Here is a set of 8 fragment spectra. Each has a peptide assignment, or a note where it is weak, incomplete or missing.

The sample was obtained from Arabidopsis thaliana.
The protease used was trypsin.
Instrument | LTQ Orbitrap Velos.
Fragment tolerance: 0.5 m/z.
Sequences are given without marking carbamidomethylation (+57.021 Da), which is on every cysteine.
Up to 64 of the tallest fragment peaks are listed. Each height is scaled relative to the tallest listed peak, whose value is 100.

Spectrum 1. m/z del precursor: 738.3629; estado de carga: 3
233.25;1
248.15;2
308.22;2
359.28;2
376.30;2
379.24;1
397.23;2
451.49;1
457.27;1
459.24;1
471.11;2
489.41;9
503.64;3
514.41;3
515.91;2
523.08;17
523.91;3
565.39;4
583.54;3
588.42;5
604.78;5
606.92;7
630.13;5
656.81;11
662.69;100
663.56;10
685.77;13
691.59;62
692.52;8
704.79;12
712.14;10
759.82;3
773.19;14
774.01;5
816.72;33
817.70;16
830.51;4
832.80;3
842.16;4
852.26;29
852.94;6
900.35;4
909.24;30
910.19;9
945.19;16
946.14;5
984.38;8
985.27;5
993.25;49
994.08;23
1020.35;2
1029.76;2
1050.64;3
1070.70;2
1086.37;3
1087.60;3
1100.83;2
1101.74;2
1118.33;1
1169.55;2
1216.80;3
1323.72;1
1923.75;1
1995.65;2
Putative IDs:
* [Delta:H(2)C(2)]-DSPANASHSLYPPRENYIR	likely, 80%
* other	long shot, 20%
Fragment ions:
233.25;1 ?
248.15;2 ?
308.22;2 ?
359.28;2 ?
376.30;2 ?
379.24;1 ?
397.23;2 b4
451.49;1 ?
457.27;1 ?
459.24;1 ?
471.11;2 ?
489.41;9 ?
503.64;3 b10^2
514.41;3 ?
515.91;2 y12^3
523.08;17 y8^2
523.91;3 ?
565.39;4 y4
583.54;3 ?
588.42;5 b16^3
604.78;5 y9^2
606.92;7 ?
630.13;5 y16^3
656.81;11 y17-NH3^3 or y17-H2O^3
662.69;100 y17^3
663.56;10 ?
685.77;13 y18-H2O^3 or y18-NH3^3
691.59;62 y18^3
692.52;8 ?
704.79;12 y11^2
712.14;10 ?
759.82;3 ?
773.19;14 y12^2
774.01;5 ?
816.72;33 y13^2
817.70;16 ?
830.51;4 ?
832.80;3 ?
842.16;4 ?
852.26;29 y14^2
852.94;6 ?
900.35;4 ?
909.24;30 y15^2
910.19;9 ?
945.19;16 ?
946.14;5 ?
984.38;8 ?
985.27;5 ?
993.25;49 y17^2
994.08;23 ?
1020.35;2 b18^2
1029.76;2 ?
1050.64;3 ?
1070.70;2 ?
1086.37;3 ?
1087.60;3 ?
1100.83;2 ?
1101.74;2 ?
1118.33;1 ?
1169.55;2 b11
1216.80;3 ?
1323.72;1 ?
1923.75;1 ?
1995.65;2 ?

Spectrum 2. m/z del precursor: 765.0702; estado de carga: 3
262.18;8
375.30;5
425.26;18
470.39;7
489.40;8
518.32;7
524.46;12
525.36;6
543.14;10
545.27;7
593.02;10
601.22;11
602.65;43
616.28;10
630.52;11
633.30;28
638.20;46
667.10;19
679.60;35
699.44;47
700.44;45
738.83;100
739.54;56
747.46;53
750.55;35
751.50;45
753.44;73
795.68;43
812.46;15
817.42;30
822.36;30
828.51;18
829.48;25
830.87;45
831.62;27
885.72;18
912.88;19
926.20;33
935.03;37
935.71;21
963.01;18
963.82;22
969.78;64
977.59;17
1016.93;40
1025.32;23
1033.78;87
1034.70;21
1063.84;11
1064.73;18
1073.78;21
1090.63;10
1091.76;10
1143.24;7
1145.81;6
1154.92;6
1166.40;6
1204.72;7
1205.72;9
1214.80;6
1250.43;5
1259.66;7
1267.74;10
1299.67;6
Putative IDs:
* [Acetyl]-NAQNYAIGSKPLTAALNVYSR	likely, 75%
* other	long shot, 25%
Fragment ions:
262.18;8 y2
375.30;5 ?
425.26;18 y3
470.39;7 b4
489.40;8 ?
518.32;7 ?
524.46;12 y4
525.36;6 ?
543.14;10 ?
545.27;7 ?
593.02;10 ?
601.22;11 ?
602.65;43 y11^2
616.28;10 b5-NH3
630.52;11 ?
633.30;28 b5
638.20;46 y5
667.10;19 y12^2
679.60;35 ?
699.44;47 ?
700.44;45 ?
738.83;100 y14^2
739.54;56 ?
747.46;53 ?
750.55;35 ?
751.50;45 y6
753.44;73 ?
795.68;43 y15^2
812.46;15 ?
817.42;30 b7
822.36;30 y7
828.51;18 b16^2
829.48;25 ?
830.87;45 y16^2
831.62;27 ?
885.72;18 b17^2
912.88;19 y17^2
926.20;33 b18-H2O^2
935.03;37 b18^2
935.71;21 ?
963.01;18 ?
963.82;22 ?
969.78;64 y18^2
977.59;17 y9-NH3
1016.93;40 b19^2
1025.32;23 ?
1033.78;87 y19^2
1034.70;21 ?
1063.84;11 ?
1064.73;18 ?
1073.78;21 ?
1090.63;10 y10-NH3
1091.76;10 ?
1143.24;7 ?
1145.81;6 ?
1154.92;6 ?
1166.40;6 ?
1204.72;7 y11
1205.72;9 ?
1214.80;6 ?
1250.43;5 ?
1259.66;7 ?
1267.74;10 ?
1299.67;6 b12

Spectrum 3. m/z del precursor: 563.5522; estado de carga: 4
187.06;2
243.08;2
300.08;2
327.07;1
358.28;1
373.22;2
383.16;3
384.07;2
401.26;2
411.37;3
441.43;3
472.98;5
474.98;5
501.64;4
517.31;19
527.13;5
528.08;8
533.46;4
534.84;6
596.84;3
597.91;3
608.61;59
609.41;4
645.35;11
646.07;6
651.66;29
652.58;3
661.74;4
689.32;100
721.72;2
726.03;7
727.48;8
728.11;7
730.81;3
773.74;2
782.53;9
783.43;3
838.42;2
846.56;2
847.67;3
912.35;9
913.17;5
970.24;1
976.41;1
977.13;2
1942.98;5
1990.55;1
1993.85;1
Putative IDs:
* M[Oxidation]ELSPRAAELTNLFESRIR isolated at M+2	toss-up, 55%
* other	toss-up, 45%
Fragment ions:
187.06;2 ?
243.08;2 ?
300.08;2 ?
327.07;1 ?
358.28;1 ?
373.22;2 ?
383.16;3 ?
384.07;2 ?
401.26;2 ?
411.37;3 ?
441.43;3 ?
472.98;5 ?
474.98;5 ?
501.64;4 ?
517.31;19 ?
527.13;5 ?
528.08;8 ?
533.46;4 ?
534.84;6 ?
596.84;3 ?
597.91;3 ?
608.61;59 b11^2
609.41;4 ?
645.35;11 ?
646.07;6 ?
651.66;29 ?
652.58;3 ?
661.74;4 ?
689.32;100 y11^2
721.72;2 b13^2
726.03;7 ?
727.48;8 ?
728.11;7 ?
730.81;3 ?
773.74;2 ?
782.53;9 ?
783.43;3 ?
838.42;2 ?
846.56;2 ?
847.67;3 ?
912.35;9 ?
913.17;5 ?
970.24;1 ?
976.41;1 ?
977.13;2 ?
1942.98;5 ?
1990.55;1 ?
1993.85;1 ?

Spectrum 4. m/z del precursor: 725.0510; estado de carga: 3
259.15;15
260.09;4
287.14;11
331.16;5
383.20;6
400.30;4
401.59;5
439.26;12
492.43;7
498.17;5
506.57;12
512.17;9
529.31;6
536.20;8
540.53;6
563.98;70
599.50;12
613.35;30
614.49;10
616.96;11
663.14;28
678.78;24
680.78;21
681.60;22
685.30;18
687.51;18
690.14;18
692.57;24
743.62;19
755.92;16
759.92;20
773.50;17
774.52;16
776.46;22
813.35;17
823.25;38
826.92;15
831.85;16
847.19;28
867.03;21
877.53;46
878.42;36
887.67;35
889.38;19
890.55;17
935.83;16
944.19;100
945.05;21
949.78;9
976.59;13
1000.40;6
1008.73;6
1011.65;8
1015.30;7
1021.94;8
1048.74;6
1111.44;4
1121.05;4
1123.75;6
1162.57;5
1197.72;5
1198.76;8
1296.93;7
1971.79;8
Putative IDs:
* [Delta:H(2)C(2)]-IFLENVIRDAVTYTEHAR	likely, 80%
* other	long shot, 20%
Fragment ions:
259.15;15 a2
260.09;4 ?
287.14;11 b2
331.16;5 ?
383.20;6 y3
400.30;4 b3
401.59;5 ?
439.26;12 y7^2
492.43;7 ?
498.17;5 ?
506.57;12 b8^2
512.17;9 y4
529.31;6 b4
536.20;8 ?
540.53;6 ?
563.98;70 b9^2
599.50;12 b10^2
613.35;30 y5
614.49;10 y5 isotope
616.96;11 ?
663.14;28 ?
678.78;24 y17^3
680.78;21 ?
681.60;22 ?
685.30;18 ?
687.51;18 ?
690.14;18 ?
692.57;24 ?
743.62;19 ?
755.92;16 ?
759.92;20 ?
773.50;17 ?
774.52;16 ?
776.46;22 y6
813.35;17 ?
823.25;38 y14^2
826.92;15 ?
831.85;16 b14^2
847.19;28 ?
867.03;21 ?
877.53;46 y7
878.42;36 ?
887.67;35 y15^2
889.38;19 ?
890.55;17 ?
935.83;16 ?
944.19;100 y16^2
945.05;21 ?
949.78;9 ?
976.59;13 y8
1000.40;6 b17^2
1008.73;6 y17-H2O^2
1011.65;8 b8
1015.30;7 ?
1021.94;8 ?
1048.74;6 ?
1111.44;4 ?
1121.05;4 ?
1123.75;6 ?
1162.57;5 y10
1197.72;5 b10
1198.76;8 ?
1296.93;7 b11
1971.79;8 ?

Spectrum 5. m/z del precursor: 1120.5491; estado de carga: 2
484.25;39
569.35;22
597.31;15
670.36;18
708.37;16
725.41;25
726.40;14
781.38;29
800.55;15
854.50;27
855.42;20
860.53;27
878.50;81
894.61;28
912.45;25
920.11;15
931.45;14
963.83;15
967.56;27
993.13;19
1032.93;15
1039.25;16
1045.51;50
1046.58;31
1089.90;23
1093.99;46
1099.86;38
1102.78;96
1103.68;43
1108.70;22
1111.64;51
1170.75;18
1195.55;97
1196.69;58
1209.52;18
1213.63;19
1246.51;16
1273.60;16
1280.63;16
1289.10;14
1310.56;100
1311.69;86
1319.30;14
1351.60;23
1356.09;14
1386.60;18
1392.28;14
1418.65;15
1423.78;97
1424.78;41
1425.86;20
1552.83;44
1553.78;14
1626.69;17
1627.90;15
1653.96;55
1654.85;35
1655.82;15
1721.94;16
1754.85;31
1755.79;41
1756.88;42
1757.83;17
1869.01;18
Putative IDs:
* SK[Formyl]ELTTEIDNNIEQISSYK	toss-up, 40%
* S[Formyl]KELTTEIDNNIEQISSYK	long shot, 25%
* [Formyl]-SKELTTEIDNNIEQISSYK	long shot, 20%
* other	long shot, 15%
Positional isomers that this scan does not fully resolve.
Taxon: Homo sapiens
Fragment ions (top candidate):
484.25;39 y4
569.35;22 b5-H2O
597.31;15 y5
670.36;18 b6-H2O
708.37;16 y6-NH3
725.41;25 y6
726.40;14 y6 isotope
781.38;29 ?
800.55;15 ?
854.50;27 y7
855.42;20 ?
860.53;27 ?
878.50;81 ?
894.61;28 ?
912.45;25 b8-H2O
920.11;15 ?
931.45;14 ?
963.83;15 ?
967.56;27 y8
993.13;19 ?
1032.93;15 ?
1039.25;16 ?
1045.51;50 b9
1046.58;31 b9 isotope
1089.90;23 ?
1093.99;46 ?
1099.86;38 ?
1102.78;96 ?
1103.68;43 ?
1108.70;22 ?
1111.64;51 p-H2O^2
1170.75;18 ?
1195.55;97 y10
1196.69;58 y10 isotope
1209.52;18 ?
1213.63;19 ?
1246.51;16 ?
1273.60;16 b11
1280.63;16 ?
1289.10;14 ?
1310.56;100 y11
1311.69;86 y11 isotope
1319.30;14 ?
1351.60;23 ?
1356.09;14 ?
1386.60;18 b12
1392.28;14 ?
1418.65;15 ?
1423.78;97 y12
1424.78;41 y12 isotope
1425.86;20 ?
1552.83;44 y13
1553.78;14 y13 isotope
1626.69;17 b14-NH3
1627.90;15 ?
1653.96;55 y14
1654.85;35 y14 isotope
1655.82;15 ?
1721.94;16 ?
1754.85;31 y15
1755.79;41 y15 isotope
1756.88;42 ?
1757.83;17 ?
1869.01;18 ?

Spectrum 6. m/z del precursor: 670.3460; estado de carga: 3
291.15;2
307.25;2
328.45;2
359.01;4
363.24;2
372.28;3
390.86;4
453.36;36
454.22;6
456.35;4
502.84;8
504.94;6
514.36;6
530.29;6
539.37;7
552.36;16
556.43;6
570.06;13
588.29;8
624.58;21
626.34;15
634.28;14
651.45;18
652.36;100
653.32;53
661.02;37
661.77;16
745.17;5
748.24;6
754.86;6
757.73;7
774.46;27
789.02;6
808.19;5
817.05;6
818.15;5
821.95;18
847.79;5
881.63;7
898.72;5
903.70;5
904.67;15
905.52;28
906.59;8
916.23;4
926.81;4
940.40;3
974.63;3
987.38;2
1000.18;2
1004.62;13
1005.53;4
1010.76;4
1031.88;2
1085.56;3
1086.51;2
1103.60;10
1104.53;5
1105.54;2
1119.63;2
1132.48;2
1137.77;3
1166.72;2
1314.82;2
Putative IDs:
* SISLLCDSQVPLLCFQK isolated at M+1	near certain, 98%
Cleavages seen: 4 of 16
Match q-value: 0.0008
Fragment ions:
291.15;2 ?
307.25;2 ?
328.45;2 ?
359.01;4 ?
363.24;2 ?
372.28;3 ?
390.86;4 ?
453.36;36 y7^2
454.22;6 ?
456.35;4 ?
502.84;8 y8^2 or b9^2
504.94;6 ?
514.36;6 b5
530.29;6 ?
539.37;7 ?
552.36;16 b10^2
556.43;6 ?
570.06;13 ?
588.29;8 ?
624.58;21 ?
626.34;15 ?
634.28;14 ?
651.45;18 ?
652.36;100 ?
653.32;53 ?
661.02;37 ?
661.77;16 ?
745.17;5 ?
748.24;6 y12^2
754.86;6 ?
757.73;7 ?
774.46;27 ?
789.02;6 ?
808.19;5 ?
817.05;6 ?
818.15;5 ?
821.95;18 ?
847.79;5 ?
881.63;7 ?
898.72;5 ?
903.70;5 ?
904.67;15 y15^2
905.52;28 y7
906.59;8 y7 isotope
916.23;4 ?
926.81;4 ?
940.40;3 ?
974.63;3 ?
987.38;2 ?
1000.18;2 ?
1004.62;13 y8 or b9
1005.53;4 ?
1010.76;4 ?
1031.88;2 ?
1085.56;3 b10-H2O
1086.51;2 ?
1103.60;10 b10
1104.53;5 b10 isotope
1105.54;2 ?
1119.63;2 ?
1132.48;2 y9
1137.77;3 ?
1166.72;2 ?
1314.82;2 ?

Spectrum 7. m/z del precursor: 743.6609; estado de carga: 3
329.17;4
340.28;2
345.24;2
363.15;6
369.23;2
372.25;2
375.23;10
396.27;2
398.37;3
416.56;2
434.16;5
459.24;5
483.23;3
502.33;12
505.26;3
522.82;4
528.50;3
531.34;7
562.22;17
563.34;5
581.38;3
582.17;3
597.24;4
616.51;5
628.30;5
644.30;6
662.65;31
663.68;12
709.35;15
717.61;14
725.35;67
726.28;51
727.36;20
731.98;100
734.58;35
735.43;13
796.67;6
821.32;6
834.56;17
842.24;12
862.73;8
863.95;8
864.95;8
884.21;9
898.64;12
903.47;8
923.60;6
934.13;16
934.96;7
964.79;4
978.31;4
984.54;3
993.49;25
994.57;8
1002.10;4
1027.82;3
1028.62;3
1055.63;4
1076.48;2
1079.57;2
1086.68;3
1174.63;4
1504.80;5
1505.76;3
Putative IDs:
* SGPPYSN[Deamidated]GAAN[Deamidated]GVGDSAYGAASTR	very likely, 85%
* other	long shot, 15%
Cleavages seen: 11 of 23
Fragment ions:
329.17;4 ?
340.28;2 ?
345.24;2 y3-H2O
363.15;6 ?
369.23;2 ?
372.25;2 ?
375.23;10 ?
396.27;2 ?
398.37;3 ?
416.56;2 ?
434.16;5 y4
459.24;5 ?
483.23;3 ?
502.33;12 b5
505.26;3 y5
522.82;4 ?
528.50;3 y11^2
531.34;7 ?
562.22;17 y6
563.34;5 y6 isotope
581.38;3 ?
582.17;3 ?
597.24;4 ?
616.51;5 b14^2
628.30;5 ?
644.30;6 ?
662.65;31 ?
663.68;12 ?
709.35;15 ?
717.61;14 b16^2
725.35;67 y7
726.28;51 ?
727.36;20 ?
731.98;100 ?
734.58;35 y16^2
735.43;13 ?
796.67;6 ?
821.32;6 ?
834.56;17 b18^2
842.24;12 ?
862.73;8 ?
863.95;8 ?
864.95;8 ?
884.21;9 ?
898.64;12 b20^2
903.47;8 b10
923.60;6 ?
934.13;16 b21^2
934.96;7 ?
964.79;4 ?
978.31;4 ?
984.54;3 ?
993.49;25 ?
994.57;8 ?
1002.10;4 ?
1027.82;3 ?
1028.62;3 ?
1055.63;4 y11
1076.48;2 ?
1079.57;2 ?
1086.68;3 ?
1174.63;4 b13
1504.80;5 b17
1505.76;3 b17 isotope

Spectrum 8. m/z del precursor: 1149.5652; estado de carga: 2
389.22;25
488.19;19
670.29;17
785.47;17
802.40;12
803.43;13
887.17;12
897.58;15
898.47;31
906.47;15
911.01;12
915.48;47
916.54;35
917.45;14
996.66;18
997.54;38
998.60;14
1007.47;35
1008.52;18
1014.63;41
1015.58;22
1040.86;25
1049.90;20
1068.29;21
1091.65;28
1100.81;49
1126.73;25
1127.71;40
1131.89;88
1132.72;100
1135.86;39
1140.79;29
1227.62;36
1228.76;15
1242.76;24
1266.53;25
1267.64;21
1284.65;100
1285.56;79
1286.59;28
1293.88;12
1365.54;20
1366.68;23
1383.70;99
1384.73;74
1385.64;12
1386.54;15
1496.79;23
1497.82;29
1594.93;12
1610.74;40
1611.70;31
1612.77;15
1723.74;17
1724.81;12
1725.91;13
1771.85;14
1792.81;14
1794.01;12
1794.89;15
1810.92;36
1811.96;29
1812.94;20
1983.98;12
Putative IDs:
* MLHRCSEQLQQFS[Formyl]HVNKK	long shot, 35%
* other	likely, 65%
Fragment ions:
389.22;25 y3
488.19;19 y4
670.29;17 a5
785.47;17 b6
802.40;12 ?
803.43;13 ?
887.17;12 ?
897.58;15 ?
898.47;31 ?
906.47;15 ?
911.01;12 ?
915.48;47 ?
916.54;35 ?
917.45;14 ?
996.66;18 ?
997.54;38 y8-H2O
998.60;14 y8-H2O isotope
1007.47;35 ?
1008.52;18 ?
1014.63;41 ?
1015.58;22 ?
1040.86;25 ?
1049.90;20 ?
1068.29;21 ?
1091.65;28 ?
1100.81;49 ?
1126.73;25 ?
1127.71;40 ?
1131.89;88 ?
1132.72;100 ?
1135.86;39 ?
1140.79;29 p-H2O^2
1227.62;36 ?
1228.76;15 ?
1242.76;24 ?
1266.53;25 b10-NH3
1267.64;21 b10-NH3 isotope
1284.65;100 ?
1285.56;79 ?
1286.59;28 ?
1293.88;12 ?
1365.54;20 ?
1366.68;23 y11-H2O
1383.70;99 ?
1384.73;74 y11
1385.64;12 y11 isotope
1386.54;15 ?
1496.79;23 y12-NH3
1497.82;29 ?
1594.93;12 ?
1610.74;40 ?
1611.70;31 ?
1612.77;15 ?
1723.74;17 ?
1724.81;12 ?
1725.91;13 ?
1771.85;14 ?
1792.81;14 b14-H2O
1794.01;12 ?
1794.89;15 ?
1810.92;36 b14
1811.96;29 b14 isotope
1812.94;20 ?
1983.98;12 ?